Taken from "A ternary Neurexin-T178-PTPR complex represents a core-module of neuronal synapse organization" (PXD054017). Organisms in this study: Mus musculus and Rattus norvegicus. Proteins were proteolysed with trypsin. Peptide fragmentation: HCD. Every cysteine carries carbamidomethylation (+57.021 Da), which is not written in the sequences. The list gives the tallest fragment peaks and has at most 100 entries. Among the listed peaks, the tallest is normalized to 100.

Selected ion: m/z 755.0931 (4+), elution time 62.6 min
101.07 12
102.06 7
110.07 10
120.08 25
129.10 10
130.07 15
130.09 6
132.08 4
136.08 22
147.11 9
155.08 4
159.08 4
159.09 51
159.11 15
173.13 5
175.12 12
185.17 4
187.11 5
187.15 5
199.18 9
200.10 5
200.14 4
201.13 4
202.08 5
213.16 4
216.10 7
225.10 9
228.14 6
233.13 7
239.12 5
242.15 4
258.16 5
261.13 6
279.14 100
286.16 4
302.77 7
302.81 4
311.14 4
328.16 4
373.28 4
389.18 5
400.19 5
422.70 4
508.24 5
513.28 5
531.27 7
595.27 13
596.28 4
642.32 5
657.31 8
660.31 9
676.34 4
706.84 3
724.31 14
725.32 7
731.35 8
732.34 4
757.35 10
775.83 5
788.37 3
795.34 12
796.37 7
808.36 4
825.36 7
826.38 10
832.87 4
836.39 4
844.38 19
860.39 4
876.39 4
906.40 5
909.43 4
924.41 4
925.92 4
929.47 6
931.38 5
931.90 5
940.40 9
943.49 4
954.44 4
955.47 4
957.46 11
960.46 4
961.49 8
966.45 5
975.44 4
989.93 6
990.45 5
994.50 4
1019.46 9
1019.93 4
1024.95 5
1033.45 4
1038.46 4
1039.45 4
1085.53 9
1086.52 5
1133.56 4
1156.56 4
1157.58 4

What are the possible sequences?
* RQDLEDSLQAQQYFADANEAESWM[Oxidation]R	99%

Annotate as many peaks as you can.
mz,ion
159.09,Imm-W
120.08,Imm-F
136.08,Imm-Y
844.38,b7
724.31,y5
595.27,y4
101.07,Imm-Q
175.12,y1
795.34,y6
957.46,b8
826.38,b7-H2O
757.35,b6
660.31,y5-CH4SO
1085.53,b9
102.06,Imm-E
531.27,y4-CH4SO
929.47,a8
642.32,b5
400.19,b3
931.38,y15²⁺
513.28,b4
990.45,b17²⁺
508.24,y3
860.39,y7-CH4SO
328.16,QAQ internal
1038.46,b18-H2O²⁺
1156.56,b10
422.70,b7²⁺
706.84,b12²⁺
788.37,b13²⁺

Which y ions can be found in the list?
y1, y3, y4, y5, y6 and y15.